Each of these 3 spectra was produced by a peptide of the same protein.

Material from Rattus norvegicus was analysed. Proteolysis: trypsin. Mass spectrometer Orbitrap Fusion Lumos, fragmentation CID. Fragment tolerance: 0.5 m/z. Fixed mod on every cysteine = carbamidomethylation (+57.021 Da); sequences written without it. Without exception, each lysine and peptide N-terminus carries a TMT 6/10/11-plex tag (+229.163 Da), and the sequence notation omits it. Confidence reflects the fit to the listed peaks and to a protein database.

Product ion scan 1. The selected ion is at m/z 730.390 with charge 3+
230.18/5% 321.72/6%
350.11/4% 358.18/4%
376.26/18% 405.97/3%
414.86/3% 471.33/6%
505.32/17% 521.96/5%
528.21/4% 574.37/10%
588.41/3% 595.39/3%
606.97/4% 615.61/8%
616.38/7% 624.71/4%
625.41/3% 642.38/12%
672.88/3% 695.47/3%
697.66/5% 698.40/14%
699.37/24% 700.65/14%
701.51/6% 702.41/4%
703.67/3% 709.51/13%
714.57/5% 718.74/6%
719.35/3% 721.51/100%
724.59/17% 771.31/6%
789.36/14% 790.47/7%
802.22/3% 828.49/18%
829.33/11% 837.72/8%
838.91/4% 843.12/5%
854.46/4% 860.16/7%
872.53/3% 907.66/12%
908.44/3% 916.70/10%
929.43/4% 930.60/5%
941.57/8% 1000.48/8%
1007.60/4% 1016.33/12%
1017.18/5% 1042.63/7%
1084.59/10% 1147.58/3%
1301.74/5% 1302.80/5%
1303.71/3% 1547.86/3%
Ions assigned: y3++ 321.72; y1+ 376.26; y5++ 414.86; b2+ 471.33; y2+ 505.32; y7++ 521.96; b3+ 528.21; b9++ 574.37; y8++ 595.39; y3+ 642.38; y4+ 699.37; y10++ 700.65; b5+ 702.41; parent-H2O+++ 724.59; b6+ 789.36; b6+ iso1 790.47; y5+ 828.49; y5+ iso1 829.33; b14++ 843.12; y14++ 860.16; b15++ or y15-H2O++ 907.66; y15++ 916.70; y6+ 941.57; b8+ 1000.48; y7+ 1042.63; b9+ 1147.58; b13+ 1547.86
ID: QLGSSSPNFTLEGHEK
Conf.: 0.99
Other contenders: -

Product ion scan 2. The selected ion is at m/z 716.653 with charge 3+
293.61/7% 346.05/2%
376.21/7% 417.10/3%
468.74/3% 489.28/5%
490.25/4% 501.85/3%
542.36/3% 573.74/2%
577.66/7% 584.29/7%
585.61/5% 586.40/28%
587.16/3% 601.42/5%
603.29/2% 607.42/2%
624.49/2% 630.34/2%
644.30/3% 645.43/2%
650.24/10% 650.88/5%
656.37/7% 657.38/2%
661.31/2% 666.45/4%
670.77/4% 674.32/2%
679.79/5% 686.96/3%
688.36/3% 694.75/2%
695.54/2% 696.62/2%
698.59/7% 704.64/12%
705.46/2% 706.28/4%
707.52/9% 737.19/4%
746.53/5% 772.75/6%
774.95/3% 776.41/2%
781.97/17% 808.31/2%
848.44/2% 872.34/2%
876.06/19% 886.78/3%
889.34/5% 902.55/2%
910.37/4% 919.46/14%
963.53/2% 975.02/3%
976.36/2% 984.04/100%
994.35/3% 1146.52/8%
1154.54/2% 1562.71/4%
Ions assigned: b8++ 542.36; b5-H2O+ 661.31; y6+ 737.19; b12++ 774.95; y7+ 808.31; b14++ 876.06; b15++ or b7-NH3+ 919.46; y8-H2O+ 976.36; b16++ 984.04; y8+ 994.35; b9+ 1154.54
ID: SFGSAQEFAWAHDSSEY
Conf.: 0.99
Other contenders: -

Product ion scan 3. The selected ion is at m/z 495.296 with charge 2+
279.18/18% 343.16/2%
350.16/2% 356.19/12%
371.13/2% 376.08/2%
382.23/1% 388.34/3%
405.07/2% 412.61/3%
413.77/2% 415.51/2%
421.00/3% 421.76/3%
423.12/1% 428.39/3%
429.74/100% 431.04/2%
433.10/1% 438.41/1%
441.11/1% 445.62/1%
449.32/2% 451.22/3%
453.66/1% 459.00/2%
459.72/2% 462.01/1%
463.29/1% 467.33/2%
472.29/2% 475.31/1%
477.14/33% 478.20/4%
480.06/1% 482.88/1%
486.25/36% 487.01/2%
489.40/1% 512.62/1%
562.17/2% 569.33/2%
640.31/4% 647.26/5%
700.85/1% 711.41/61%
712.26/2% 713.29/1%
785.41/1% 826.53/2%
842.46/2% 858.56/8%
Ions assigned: y2+ 279.18; parent-H2O++ 486.25; b4+ 640.31; y6+ 647.26; b5+ 711.41; b5+ iso1 712.26; b6+ 858.56
ID: LPEAAFL
Conf.: 0.95
Other contenders: -

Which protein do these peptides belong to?
Coatomer subunit beta' (Copb2, O35142).

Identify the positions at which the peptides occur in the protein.
QLGSSSPNFTLEGHEK (171-186), SFGSAQEFAWAHDSSEY (387-403), LPEAAFL (751-757).

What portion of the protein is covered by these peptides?
The peptides cover 40 of the 905 residues, i.e. 4%.